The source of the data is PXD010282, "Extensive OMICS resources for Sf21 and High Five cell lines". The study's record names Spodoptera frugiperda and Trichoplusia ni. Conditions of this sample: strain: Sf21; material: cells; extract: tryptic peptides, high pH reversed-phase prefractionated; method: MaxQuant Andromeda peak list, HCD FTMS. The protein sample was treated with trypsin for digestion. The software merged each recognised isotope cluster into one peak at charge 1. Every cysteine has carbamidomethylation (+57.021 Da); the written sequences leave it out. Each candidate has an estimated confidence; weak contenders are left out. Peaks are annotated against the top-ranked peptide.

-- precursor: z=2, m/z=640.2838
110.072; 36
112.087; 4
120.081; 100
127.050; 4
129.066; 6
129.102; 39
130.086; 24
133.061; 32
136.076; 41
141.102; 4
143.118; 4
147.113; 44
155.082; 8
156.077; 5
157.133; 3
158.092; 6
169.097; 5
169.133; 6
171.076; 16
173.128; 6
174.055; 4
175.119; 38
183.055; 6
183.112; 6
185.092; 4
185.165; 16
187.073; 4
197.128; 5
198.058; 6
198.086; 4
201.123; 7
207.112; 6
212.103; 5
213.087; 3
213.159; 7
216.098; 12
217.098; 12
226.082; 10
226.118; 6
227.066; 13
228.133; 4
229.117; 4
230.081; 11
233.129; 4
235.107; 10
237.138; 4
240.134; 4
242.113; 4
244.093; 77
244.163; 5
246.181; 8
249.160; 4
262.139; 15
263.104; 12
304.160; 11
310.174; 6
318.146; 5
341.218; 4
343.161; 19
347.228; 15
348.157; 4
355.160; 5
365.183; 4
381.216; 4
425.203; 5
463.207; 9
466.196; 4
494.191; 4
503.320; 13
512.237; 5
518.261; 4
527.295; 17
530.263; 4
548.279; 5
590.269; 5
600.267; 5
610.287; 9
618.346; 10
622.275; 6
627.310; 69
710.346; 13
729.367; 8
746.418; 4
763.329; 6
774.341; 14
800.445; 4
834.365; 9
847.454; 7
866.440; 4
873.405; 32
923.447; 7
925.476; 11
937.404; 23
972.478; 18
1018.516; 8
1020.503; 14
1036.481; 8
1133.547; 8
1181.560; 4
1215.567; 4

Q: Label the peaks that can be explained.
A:
immonium R-NH3: 112.087
immonium Y: 136.076
y1-NH3: 158.092
y1: 175.119
a2: 216.098
b2-H2O: 226.082
b2-NH3: 227.066
b2: 244.093
y2: 304.160
b3: 343.161
y4-H2O: 512.237
y4: 530.263
y5-NH3: 610.287
y5: 627.310
y6-CH4SO: 710.346
y6: 774.341
y7-CH4SO: 873.405
y7: 937.404
y8-CH4SO: 972.478
y8: 1036.481

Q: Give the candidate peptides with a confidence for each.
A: DQVYM[+15.9949]PPEER 0.99

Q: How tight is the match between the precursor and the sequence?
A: Expected m/z 640.2848; deviation -1.6 ppm.

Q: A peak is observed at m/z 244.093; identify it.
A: The peak at m/z 244.093 belongs to b2, i.e. the first 2 residues (DQ), charge 1+.

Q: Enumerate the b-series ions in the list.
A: b2 and b3.